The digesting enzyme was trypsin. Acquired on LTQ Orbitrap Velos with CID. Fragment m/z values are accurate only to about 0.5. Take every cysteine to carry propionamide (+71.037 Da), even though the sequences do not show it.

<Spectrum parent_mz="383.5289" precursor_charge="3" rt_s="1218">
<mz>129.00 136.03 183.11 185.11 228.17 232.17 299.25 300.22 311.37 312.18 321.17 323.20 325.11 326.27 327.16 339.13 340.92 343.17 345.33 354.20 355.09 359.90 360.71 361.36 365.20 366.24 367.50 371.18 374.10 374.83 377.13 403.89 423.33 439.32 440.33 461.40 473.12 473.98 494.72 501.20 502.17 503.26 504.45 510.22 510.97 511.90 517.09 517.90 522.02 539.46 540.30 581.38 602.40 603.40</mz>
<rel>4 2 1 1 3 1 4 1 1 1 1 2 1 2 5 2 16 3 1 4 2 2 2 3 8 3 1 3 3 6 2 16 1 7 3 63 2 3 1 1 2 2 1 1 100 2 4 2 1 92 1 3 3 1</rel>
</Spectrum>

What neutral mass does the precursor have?
Taking the proton mass 1.00728 off the m/z and then multiplying by 3 gives 1147.565 Da.

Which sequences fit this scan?
AGVDVSMKEGR - 99%

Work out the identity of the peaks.
129.00 = b2 | 228.17 = b3 | 340.92 = y9 3+ | 361.36 = y3 | 403.89 = y7 2+ | 461.40 = y8 2+ | 510.97 = y9 2+ | 539.46 = y10 2+

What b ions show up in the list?
b2 and b3.

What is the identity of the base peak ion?
What appears at m/z 510.97 is y9 2+, namely the last 9 residues (VDVSMKEGR), charge 2+.